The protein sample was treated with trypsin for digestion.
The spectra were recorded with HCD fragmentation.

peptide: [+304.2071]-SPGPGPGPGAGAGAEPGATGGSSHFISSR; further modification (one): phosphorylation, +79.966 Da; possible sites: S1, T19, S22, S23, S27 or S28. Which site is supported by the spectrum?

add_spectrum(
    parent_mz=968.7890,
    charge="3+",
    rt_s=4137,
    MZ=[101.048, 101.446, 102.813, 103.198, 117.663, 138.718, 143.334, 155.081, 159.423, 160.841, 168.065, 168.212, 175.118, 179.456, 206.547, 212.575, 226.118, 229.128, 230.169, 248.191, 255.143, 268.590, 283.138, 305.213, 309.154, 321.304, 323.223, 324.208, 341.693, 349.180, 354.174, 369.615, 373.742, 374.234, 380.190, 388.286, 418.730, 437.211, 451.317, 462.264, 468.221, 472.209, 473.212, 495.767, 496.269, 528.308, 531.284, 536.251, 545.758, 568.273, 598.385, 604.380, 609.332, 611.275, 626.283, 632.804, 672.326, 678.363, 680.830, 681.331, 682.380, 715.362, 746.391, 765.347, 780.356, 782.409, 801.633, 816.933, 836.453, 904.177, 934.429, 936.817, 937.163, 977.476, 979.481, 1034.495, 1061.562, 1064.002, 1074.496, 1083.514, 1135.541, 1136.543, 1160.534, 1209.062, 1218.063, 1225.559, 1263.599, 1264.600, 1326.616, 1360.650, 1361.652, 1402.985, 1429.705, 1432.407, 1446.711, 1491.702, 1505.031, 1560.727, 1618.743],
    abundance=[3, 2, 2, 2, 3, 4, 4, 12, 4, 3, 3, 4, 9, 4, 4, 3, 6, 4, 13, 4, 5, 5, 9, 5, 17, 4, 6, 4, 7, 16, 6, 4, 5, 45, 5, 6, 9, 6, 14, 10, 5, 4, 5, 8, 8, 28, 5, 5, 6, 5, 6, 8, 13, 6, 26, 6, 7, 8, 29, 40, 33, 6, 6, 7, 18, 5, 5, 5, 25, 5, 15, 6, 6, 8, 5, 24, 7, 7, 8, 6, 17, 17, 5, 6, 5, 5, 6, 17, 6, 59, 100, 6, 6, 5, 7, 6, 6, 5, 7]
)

The site is S1, that is, [+304.2071]-S[+79.9663]PGPGPGPGAGAGAEPGATGGSSHFISSR. Looking at b3 at 626.283, y14++ at 680.830 and y14 at 1360.650, the match is with S1, not with T19. Compatible with b3 at 626.283, y14++ at 680.830 and y14 at 1360.650: S1. Not compatible: S22. On the basis of b3 at 626.283, y14++ at 680.830 and y14 at 1360.650, the site that fits is S1, not S23.

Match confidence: very high
Ion assignments: y1 at 175.118; int PGA at 226.118; int GPGA at 283.138; whole tag at 305.213; int PGPG at 309.154; y3 at 349.180; int PGAGA at 354.174; int PGPGA at 380.190; int PGPGAG at 437.211; y4 at 462.264; b1 at 472.209; b3-H3PO4 at 528.308; y11++ at 568.273; y5 at 609.332; b3 at 626.283; y14++ at 680.830; y14++ iso1 at 681.331; b5-H3PO4 at 682.380; y6 at 746.391; b5 at 780.356; b7-H3PO4 at 836.453; b7 at 934.429; y9 at 977.476; y10 at 1034.495; b10-H3PO4 at 1061.562; y11 at 1135.541; y11 iso1 at 1136.543; y13 at 1263.599; b13-H2O at 1326.616; y14 at 1360.650; b15-H3PO4 at 1446.711; y16 at 1560.727